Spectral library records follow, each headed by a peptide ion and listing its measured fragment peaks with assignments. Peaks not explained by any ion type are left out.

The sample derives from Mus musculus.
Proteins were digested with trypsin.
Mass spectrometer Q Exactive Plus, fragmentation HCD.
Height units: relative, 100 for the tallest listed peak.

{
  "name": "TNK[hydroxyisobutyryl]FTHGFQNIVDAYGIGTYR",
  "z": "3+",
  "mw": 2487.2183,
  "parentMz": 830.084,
  "moz": [1374.6840, 1341.6948, 1261.5922, 1227.6410, 1147.5643, 1114.5552, 1019.4978, 1015.4901, 997.4871, 900.4617, 872.4233, 815.4006, 666.3604, 631.3092, 622.7927, 609.3376, 574.2850, 565.2724, 496.2530, 479.2297, 430.2296, 338.1831, 329.1833, 321.1570, 243.1078, 216.0989, 175.1192, 158.0921, 136.0760, 120.0807, 110.0710, 101.0707],
  "I": [9, 6, 29, 8, 22, 80, 19, 100, 6, 66, 8, 6, 64, 19, 17, 12, 14, 6, 38, 10, 19, 7, 5, 7, 5, 12, 16, 6, 23, 9, 7, 8],
  "ann": ["b11", "y12", "b10", "y11", "b9", "y10", "b8", "y9", "y9-18", "y8", "b7", "b6", "y6", "b10(2+)", "b10-17(2+)", "y5", "b9(2+)", "b9-18(2+)", "y4", "y4-17", "b3", "y2", "internal NK[hydroxyisobutyryl]", "y2-17", "internal QN", "b2", "y1", "y1-17", "Imm-Y", "Imm-F", "Imm-H", "Imm-Q"]
}
Confidence: probable

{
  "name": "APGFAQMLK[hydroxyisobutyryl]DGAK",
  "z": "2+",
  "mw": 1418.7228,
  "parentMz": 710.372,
  "moz": [1251.6434, 1047.5519, 976.5125, 959.4973, 958.5115, 848.4565, 717.4188, 674.8481, 666.3387, 632.2916, 604.3310, 572.2872, 501.2485, 479.7549, 444.2291, 416.2310, 390.1995, 387.1900, 373.1873, 345.1924, 331.1440, 330.1661, 328.2237, 302.1499, 276.1360, 275.1724, 260.1068, 226.1192, 219.1133, 218.1492, 205.0978, 200.1029, 177.1021, 172.1085, 169.0974, 155.0819, 147.1132, 141.1025, 130.0861, 129.1024, 127.0864, 120.0809],
  "I": [73, 100, 53, 41, 10, 66, 64, 39, 10, 13, 69, 11, 13, 9, 19, 16, 76, 17, 59, 67, 16, 12, 11, 64, 13, 84, 9, 67, 15, 12, 14, 26, 20, 11, 49, 92, 49, 93, 26, 40, 13, 66],
  "ann": ["y11", "y9", "y8", "y8-17", "y8-18", "y7", "y6", "y12(2+)", "y12-17(2+)", "internal PGFAQM", "y5", "b6", "internal PGFAQ", "y8-18(2+)", "b5", "a5", "y4", "internal K[hydroxyisobutyryl]DG", "b4", "a4", "internal AQM", "internal K[hydroxyisobutyryl]D", "internal LK[hydroxyisobutyryl]", "internal PGF", "internal GFA", "y3", "internal QM", "b3", "internal FA", "y2", "internal GF", "internal AQ", "internal GF-28", "internal AQ-28", "b2", "internal PG", "y1", "a2", "y1-17", "y1-18", "internal PG-28", "Imm-F"]
}
Confidence: probable

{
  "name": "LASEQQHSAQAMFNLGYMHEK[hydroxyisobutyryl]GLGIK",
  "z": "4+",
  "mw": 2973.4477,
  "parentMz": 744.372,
  "moz": [1545.8274, 1431.7817, 1318.6981, 1287.6075, 1098.6050, 967.5748, 952.4664, 846.9505, 830.5120, 763.3469, 716.3924, 701.4647, 659.8454, 487.3276, 484.7898, 484.2896, 317.2177, 262.1191, 185.1293, 159.0769, 157.1342, 147.1131, 136.0761, 130.0862, 129.1017, 120.0813, 110.0710, 104.0526, 101.0708],
  "I": [14, 19, 51, 14, 19, 20, 17, 20, 16, 14, 19, 24, 32, 16, 16, 14, 29, 31, 58, 16, 100, 54, 78, 22, 39, 88, 44, 28, 25],
  "ann": ["y13", "y12", "y11", "y22(2+)", "y9", "y8", "b9", "y14(2+)", "y7", "b14-18(2+)", "y12(2+)", "y6", "y11(2+)", "y5", "y8(2+)+i", "y8(2+)", "y3", "internal FN", "b2", "internal AS", "a2", "y1", "Imm-Y", "y1-17", "y1-18", "Imm-F", "Imm-H", "Imm-M", "Imm-Q"]
}
Confidence: probable

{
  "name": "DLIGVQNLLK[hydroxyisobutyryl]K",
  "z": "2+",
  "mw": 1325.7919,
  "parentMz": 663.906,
  "moz": [1098.6902, 985.6063, 968.5844, 928.5865, 829.5192, 812.4958, 701.4561, 608.3414, 587.4170, 474.3294, 469.2795, 399.2261, 398.2422, 361.2455, 356.1934, 341.2208, 285.1569, 243.1096, 229.1187, 228.1353, 201.1240, 171.1122, 147.1131, 143.1182, 130.0864, 129.1025, 101.0713],
  "I": [10, 59, 6, 9, 22, 15, 17, 8, 9, 21, 5, 12, 4, 40, 9, 4, 4, 7, 63, 8, 100, 15, 15, 20, 9, 10, 9],
  "ann": ["y9", "y8", "y8-17", "y7", "y6", "y6-17", "y5", "b6-18", "y4", "y3", "internal QNLL", "b4", "internal IGVQ", "y2", "internal QNL", "internal NLL", "internal GVQ", "internal QN", "b2", "internal VQ", "a2", "internal IG", "y1", "internal IG-28", "y1-17", "y1-18", "Imm-Q"]
}
Confidence: probable